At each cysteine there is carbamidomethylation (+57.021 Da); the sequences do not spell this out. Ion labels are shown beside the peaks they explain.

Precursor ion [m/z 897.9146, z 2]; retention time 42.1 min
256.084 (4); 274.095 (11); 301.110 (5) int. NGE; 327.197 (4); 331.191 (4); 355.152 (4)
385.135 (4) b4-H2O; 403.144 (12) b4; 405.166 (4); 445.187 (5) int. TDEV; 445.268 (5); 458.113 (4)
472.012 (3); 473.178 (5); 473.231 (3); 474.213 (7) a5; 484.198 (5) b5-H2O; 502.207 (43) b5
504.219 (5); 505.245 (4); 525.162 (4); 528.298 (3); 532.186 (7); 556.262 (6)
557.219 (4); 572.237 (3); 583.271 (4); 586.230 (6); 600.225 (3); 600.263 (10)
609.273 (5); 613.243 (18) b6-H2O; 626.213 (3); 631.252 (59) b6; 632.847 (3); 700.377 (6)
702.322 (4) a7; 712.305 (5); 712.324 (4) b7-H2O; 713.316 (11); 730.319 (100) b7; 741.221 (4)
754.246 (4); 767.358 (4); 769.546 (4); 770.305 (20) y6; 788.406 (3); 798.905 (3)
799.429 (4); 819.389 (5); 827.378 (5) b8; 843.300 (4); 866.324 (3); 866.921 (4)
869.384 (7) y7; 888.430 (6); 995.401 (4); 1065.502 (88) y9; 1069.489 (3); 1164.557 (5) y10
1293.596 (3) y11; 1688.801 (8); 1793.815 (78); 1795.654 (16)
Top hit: GTDEVEVPVVNGEYCK, 90%
Mods: only the fixed ones | Elemental formula: C76H119N19O29S | Calculated mass: 1793.8142 Da | Bonds covered: 7 of 15

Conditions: The peptides result from digestion with trypsin.